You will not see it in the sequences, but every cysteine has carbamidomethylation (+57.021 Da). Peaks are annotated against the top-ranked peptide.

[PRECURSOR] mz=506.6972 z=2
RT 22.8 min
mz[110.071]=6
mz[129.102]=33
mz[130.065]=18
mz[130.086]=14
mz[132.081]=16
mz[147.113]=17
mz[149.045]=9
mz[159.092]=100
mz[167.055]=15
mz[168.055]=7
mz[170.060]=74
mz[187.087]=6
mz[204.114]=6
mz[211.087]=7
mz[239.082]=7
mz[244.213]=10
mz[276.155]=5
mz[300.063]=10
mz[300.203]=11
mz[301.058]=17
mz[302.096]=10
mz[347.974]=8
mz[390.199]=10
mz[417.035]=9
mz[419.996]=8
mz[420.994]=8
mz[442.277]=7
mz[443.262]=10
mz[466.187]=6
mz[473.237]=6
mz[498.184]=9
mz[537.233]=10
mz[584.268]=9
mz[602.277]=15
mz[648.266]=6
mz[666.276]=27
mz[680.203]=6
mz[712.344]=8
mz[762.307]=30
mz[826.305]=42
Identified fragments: 159.092 -> W immonium, 826.305 -> y6, 129.102 -> y1-H2O, 762.307 -> y6-CH4SO, 666.276 -> y5, 147.113 -> y1, 602.277 -> y5-CH4SO, 130.086 -> y1-NH3, 537.233 -> y4, 390.199 -> y3, 498.184 -> precursor-NH3^2+, 648.266 -> y5-H2O, 473.237 -> y4-CH4SO, 276.155 -> y2
Candidate sequences:
1. WCEM(ox)NEK - 0.99
Chemical formula: C41H61N11O15S2; Calculated mass: 1011.3790 Da; Share of listed intensity explained: 51%; From protein: Coronin (EHI_122800, C4M5M6); Location: 482-488; Protein's organism: Entamoeba histolytica; Observed mass: 1011.380 Da; Order not shown by the fragments: none

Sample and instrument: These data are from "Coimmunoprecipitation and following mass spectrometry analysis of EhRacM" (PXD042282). Biological source: Entamoeba histolytica HM-1:IMSS. Sample details: strain: HM-1:IMSS; material: trophozoites; genotype: empty vector (pEhEx-HA mock); treatment: DSP crosslinking; medium: BIS medium; extract: anti-HA co-immunoprecipitation eluate. Protein digestion was performed with trypsin. Measured on Orbitrap Fusion Lumos.